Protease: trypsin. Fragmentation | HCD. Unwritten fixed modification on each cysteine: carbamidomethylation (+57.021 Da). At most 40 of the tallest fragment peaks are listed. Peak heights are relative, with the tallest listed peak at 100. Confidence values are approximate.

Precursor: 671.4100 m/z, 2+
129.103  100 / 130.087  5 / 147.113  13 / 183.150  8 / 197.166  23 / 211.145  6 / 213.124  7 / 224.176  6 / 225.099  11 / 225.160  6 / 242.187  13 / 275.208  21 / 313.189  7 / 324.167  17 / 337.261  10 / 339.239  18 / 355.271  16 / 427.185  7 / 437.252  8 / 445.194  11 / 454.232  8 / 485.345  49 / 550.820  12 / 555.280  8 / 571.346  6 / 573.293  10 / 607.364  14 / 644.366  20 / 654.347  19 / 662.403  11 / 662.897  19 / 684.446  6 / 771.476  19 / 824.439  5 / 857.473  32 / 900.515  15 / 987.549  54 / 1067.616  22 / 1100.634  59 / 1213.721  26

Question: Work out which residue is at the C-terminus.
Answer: Lysine, symbol K.

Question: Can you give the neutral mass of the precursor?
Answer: Result 1340.805 Da; calc: (m/z − 1.00728) × 2.

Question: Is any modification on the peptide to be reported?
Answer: No modification to report.

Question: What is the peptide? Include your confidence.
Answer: KLLSESAQPLKK, probability 0.99

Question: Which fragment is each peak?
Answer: 147.113 = y1 | 275.208 = y2 | 485.345 = y4 | 684.446 = y6 | 771.476 = y7 | 900.515 = y8 | 987.549 = y9 | 1100.634 = y10 | 550.820 = y10^2 | 1213.721 = y11 | 607.364 = y11^2 | 242.187 = b2 | 355.271 = b3 | 571.346 = b5 | 857.473 = b8 | 1067.616 = b10 | 129.103 = y1-H2O | 130.087 = y1-NH3 | 224.176 = b2-H2O | 225.160 = b2-NH3 | 337.261 = b3-H2O | 662.403 = p-H2O^2 | 662.897 = p-NH3^2 | 183.150 = internal-PL-CO | 211.145 = internal-PL | 339.239 = internal-PLK

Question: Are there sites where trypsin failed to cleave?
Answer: Missed cleavages: 2; C-terminal to K1 and K11.

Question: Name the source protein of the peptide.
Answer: Thioredoxin-related transmembrane protein 1 (TMX1, Q9H3N1), residues 223 to 234.

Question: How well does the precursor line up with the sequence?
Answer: A theoretical m/z of 671.4087 puts the error at +2.0 ppm.